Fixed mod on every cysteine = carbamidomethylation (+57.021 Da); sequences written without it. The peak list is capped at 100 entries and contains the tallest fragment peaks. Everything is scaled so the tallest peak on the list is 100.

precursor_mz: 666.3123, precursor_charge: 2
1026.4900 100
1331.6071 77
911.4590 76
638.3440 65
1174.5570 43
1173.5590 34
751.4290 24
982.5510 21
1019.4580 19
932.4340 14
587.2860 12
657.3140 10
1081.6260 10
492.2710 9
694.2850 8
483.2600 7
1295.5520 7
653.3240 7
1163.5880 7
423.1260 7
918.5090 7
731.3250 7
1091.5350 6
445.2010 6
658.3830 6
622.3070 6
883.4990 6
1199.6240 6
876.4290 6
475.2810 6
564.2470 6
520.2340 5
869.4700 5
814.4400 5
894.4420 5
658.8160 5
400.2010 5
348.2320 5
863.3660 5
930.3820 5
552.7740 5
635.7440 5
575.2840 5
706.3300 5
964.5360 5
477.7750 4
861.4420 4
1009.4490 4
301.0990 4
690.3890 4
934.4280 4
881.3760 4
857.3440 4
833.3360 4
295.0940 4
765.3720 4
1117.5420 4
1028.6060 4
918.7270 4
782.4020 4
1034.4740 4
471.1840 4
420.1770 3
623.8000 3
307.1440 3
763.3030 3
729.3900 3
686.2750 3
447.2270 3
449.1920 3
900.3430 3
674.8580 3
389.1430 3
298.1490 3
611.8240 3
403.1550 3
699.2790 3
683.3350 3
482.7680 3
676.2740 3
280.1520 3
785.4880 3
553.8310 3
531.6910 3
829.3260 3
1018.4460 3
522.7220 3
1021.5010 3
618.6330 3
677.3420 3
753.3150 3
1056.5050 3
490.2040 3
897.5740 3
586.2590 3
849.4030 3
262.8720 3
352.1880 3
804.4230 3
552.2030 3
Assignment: SAFDCLYQTVK (very strong, 99%)
Modifications: only the fixed ones
Monoisotopic mass: 1330.6227 Da
Intensity explained: 46%
Backbone bonds with an ion: 6 of 10
Source protein: Mitochondrial oxaloacetate transport protein (PDIGIT_LOCUS14167, A0A9W4UT32)
Position in protein: 248-258
Species: Periconia digitata
Neutral mass: 1330.610 Da
Residues whose order the peaks leave open: S1-A2, Q8-K11
Interpreted peaks: int DCL = 389.14 | b(4)-H2O+ = 403.16 | y(7)-H2O++ = 447.23 | y(4)+ = 475.28 | y(9)++ = 587.29 | y(5)+ = 638.34 | prec-H2O++ = 657.31 | b(6)-H2O+ = 676.27 | b(6)+ = 694.29 | y(6)+ = 751.43 | b(7)+ = 857.34 | y(7)-NH3+ = 894.44 | y(7)+ = 911.46 | y(8)-NH3+ = 1009.45 | y(8)+ = 1026.49 | y(9)+ = 1173.56 | y(9)+ iso1 = 1174.56

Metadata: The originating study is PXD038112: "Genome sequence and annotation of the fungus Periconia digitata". The sample is from Periconia digitata. Sample details: strain: Y3 (CNCM I-4278); material: mycelium. Peptides were produced with trypsin as the protease. The instrument was timsTOF Pro.